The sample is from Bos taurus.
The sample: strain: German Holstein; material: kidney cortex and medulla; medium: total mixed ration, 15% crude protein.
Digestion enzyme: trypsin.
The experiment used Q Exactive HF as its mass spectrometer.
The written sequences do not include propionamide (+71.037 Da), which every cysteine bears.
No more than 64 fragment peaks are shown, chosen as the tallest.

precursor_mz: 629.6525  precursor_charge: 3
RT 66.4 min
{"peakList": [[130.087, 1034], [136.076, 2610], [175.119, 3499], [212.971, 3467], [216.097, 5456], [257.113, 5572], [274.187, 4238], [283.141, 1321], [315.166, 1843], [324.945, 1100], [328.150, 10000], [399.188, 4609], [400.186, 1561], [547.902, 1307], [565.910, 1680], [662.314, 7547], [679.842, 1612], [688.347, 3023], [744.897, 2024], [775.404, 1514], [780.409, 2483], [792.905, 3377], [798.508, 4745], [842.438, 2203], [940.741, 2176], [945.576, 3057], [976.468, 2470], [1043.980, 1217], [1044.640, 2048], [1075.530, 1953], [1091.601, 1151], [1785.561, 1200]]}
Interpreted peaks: 175.119 y1 | 257.113 b2 | 315.166 int(NSL) | 328.150 b3 | 399.188 b4 | 662.314 y6 | 679.842 y13-NH3++ | 688.347 y13++ | 744.897 y14++ | 775.404 y7 | 780.409 y15++ | 976.468 y9 | 1075.530 y10
Proposed peptides:
  [Formyl]-DLAALGDKVNSLGETAER - fairly confident, 90%
Share of listed intensity explained: 52%
Observed mass: 1885.936 Da
Order taken from the database: D1-L2, G6-K8, N10-S11, G13-E17